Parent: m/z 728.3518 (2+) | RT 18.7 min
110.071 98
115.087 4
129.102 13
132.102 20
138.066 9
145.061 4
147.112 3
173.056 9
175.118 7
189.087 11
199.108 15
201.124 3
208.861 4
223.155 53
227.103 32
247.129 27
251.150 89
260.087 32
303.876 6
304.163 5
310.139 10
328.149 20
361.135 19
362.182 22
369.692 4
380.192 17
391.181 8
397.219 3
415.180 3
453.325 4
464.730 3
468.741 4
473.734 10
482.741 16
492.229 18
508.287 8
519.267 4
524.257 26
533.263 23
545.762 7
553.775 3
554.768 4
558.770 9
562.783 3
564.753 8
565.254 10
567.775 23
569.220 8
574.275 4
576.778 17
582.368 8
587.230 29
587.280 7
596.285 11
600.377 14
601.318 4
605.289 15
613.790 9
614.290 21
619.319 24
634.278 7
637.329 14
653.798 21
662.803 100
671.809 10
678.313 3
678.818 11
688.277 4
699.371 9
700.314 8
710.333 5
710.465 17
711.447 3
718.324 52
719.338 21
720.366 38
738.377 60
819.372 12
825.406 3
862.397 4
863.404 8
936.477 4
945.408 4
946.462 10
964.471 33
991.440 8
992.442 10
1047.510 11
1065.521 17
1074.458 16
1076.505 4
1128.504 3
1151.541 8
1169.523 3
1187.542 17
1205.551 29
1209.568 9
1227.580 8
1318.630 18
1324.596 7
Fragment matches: H immonium (110.071), y(1) (132.102), SG internal (145.061), GD internal (173.056), TS internal (189.087), TP internal (199.108), a(2) (223.155), PE internal (227.103), y(2) (247.129), b(2) (251.150), SGD internal (260.087), ETP-H2O internal (310.139), ETP internal (328.149), TSGD internal (361.135), b(3)-H2O (362.182), b(6)(2+) (369.692), b(3) (380.192), y(4) (391.181), PETS internal (415.180), b(8)-H2O(2+) (473.734), b(8)(2+) (482.741), y(5) (492.229), b(4) (508.287), b(9)-H2O(2+) (524.257), b(9)(2+) (533.263), b(10)-H2O(2+) (567.775), b(10)(2+) (576.778), PETSGD internal (587.230), b(11)-H2O(2+) (596.285), b(11)(2+) (605.289), b(5)-H2O (619.319), b(5) (637.329), b(12)-H2O(2+) (653.798), b(12)(2+) (662.803), y(7)-H2O (700.314), y(7) (718.324), parent-H2O(2+) (719.338), b(6)-H2O (720.366), b(6) (738.377), y(8) (819.372), a(8) (936.477), b(8)-H2O (946.462), b(8) (964.471), b(9)-H2O (1047.510), b(9) (1065.521), y(10) (1076.505), y(11)-H2O (1187.542), y(11) (1205.551), b(11) (1209.568), y(12) (1318.630), b(12) (1324.596)
Call: HLEKETPETSGDL
Match confidence: almost certain, 99%
Close rivals: none in contention
Chemical formula: C61H98N16O25
Bond coverage: 11 of 12
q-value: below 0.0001
Protein match: Ribosomal protein uL3-like (RPL3L, Q92901)
Protein positions: 395-407
Precursor neutral mass: 1454.689 Da
Stretches of unproven order: P7-E8

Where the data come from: The sample is from Homo sapiens. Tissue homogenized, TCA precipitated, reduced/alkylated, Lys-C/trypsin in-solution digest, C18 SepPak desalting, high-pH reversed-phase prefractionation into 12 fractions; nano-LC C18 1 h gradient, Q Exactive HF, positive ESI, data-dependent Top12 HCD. Sample details: material: right atrium biopsy; clinical group: mitral valve regurgitation; fraction: 5. The digesting enzyme was trypsin. Fragment ions were generated by HCD.